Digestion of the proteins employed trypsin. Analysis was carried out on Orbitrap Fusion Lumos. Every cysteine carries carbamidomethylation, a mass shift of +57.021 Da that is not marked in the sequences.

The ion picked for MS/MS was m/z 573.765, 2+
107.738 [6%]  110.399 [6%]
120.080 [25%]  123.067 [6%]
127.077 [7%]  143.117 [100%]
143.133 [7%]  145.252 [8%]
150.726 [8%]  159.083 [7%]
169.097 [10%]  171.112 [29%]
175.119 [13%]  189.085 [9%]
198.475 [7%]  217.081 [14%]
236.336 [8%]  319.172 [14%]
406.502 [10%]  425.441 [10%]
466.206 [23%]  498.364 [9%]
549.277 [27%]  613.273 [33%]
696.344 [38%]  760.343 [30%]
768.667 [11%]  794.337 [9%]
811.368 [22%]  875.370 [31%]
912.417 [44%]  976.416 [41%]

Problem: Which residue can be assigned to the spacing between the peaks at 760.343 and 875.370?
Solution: The gap equals 115.027 and corresponds to aspartate (D), which has a residue mass of 115.027.

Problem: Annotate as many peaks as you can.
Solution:
a2: 143.117
y8-64: 912.417
y8: 976.416
y6-64: 696.344
y5: 613.273
y7: 875.370
y6: 760.343
b2: 171.112
y5-64: 549.277
F immonium: 120.080
y4: 466.206
y7-64: 811.368
y3: 319.172
int. TD: 217.081
y1: 175.119
int. TD-28: 189.085

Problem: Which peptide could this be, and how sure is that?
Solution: GITDFFM[Oxidation]SGR
Posterior probability: 0.99

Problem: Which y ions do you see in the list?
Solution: y1, y3, y4, y5, y6, y7 and y8.